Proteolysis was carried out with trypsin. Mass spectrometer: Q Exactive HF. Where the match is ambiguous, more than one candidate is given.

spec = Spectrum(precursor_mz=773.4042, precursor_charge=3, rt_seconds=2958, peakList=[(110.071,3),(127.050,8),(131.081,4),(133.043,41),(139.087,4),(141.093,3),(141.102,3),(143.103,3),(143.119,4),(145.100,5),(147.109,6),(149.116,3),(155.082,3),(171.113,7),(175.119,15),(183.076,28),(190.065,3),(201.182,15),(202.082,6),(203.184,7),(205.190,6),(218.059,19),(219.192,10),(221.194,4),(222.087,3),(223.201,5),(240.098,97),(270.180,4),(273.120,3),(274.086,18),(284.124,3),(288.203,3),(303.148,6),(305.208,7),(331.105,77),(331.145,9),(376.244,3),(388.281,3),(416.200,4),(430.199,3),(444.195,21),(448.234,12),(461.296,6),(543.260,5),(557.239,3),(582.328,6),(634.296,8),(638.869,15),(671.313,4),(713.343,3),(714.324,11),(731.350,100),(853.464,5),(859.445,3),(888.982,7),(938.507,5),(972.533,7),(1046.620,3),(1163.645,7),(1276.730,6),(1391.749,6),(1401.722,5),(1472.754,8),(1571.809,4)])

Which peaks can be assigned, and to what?
175.119,y1 +R
288.203,y2 +L
448.234,y3 +C(+57.02)
634.296,y5 +GE
731.350,y6 +P
1163.645,y7 +K(+304.21)
582.328,y7++
1276.730,y8 +L
638.869,y8++
274.086,b2 +(+42.01)-AC(+57.02)
331.105,b3 +G
444.195,b4 +L
543.260,b5 +V
713.343,y6-H2O
714.324,y6-NH3
143.119,internal GL-CO
155.082,internal PG
171.113,internal GL
190.065,internal C(+57.02)G-CO
202.082,internal SN
218.059,internal C(+57.02)G
270.180,internal GLV
273.120,internal ASN
284.124,internal PGE
331.145,internal C(+57.02)GL
557.239,internal PGEC(+57.02)L
133.043,immonium C(cam)

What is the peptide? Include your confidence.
{"(+42.01)-AC(+57.02)GLVASNLNLK(+304.21)PGEC(+57.02)LR": "90%"}

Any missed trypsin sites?
No missed sites.

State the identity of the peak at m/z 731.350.
That's y6 at m/z 731.350, in other words the last 6 residues (PGECLR), charge 1+.